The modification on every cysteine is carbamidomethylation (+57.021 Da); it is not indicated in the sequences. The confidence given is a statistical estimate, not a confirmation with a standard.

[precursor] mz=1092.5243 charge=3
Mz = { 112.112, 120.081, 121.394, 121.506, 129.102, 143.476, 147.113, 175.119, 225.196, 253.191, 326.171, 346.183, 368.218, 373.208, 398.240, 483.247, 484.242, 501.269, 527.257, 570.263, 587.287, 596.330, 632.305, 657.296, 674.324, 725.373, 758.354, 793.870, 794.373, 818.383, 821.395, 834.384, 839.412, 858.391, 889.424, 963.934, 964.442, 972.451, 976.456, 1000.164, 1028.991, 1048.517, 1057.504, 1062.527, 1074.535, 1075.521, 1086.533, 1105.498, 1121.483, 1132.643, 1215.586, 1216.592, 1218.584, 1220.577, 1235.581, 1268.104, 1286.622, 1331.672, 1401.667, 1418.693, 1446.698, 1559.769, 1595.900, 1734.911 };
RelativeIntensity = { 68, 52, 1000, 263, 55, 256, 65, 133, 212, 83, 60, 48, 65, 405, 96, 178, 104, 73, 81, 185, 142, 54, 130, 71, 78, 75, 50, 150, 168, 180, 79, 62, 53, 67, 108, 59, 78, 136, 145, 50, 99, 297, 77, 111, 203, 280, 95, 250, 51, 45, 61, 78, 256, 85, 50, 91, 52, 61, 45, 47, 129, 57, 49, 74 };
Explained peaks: 147.113 y_1 +K, 373.208 y_3 +PE, 501.269 y_4 +Q, 632.305 y_5 +M, 818.383 y_6 +W, 889.424 y_7 +A, 976.456 y_8 +S, 1105.498 y_9 +E, 1218.584 y_10 +I, 1331.672 y_11 +I, 1446.698 y_12 +D, 1559.769 y_13 +L, 1216.592 b_10, 794.373 b_14++, 129.102 y_1-H2O, 483.247 y_4-H2O, 484.242 y_4-NH3, 1401.667 y_24-NH3++, 963.934 b_17-H2O++, 964.442 b_17-NH3++, 1220.577 b_22-H2O++, 1086.533 precursor-H2O+++
Candidate sequences:
1) IIDDLENK(+43.01)TMADNAELDIIESAWMQPEK, probability 50%
2) (+43.01)-IIDDLENKTMADNAELDIIESAWMQPEK, probability 35%
3) another sequence or form, probability 15%
Organism: Caenorhabditis elegans

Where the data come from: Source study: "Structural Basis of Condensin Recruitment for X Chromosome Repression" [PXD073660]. In terms of species, the sample is from Caenorhabditis elegans. The sample: treatment: BS3 cross-linking; dose: 0.5 mM BS3; extract: in-gel trypsin digest of cross-linked bands. The protease here was trypsin. Source instrument: Orbitrap Ascend.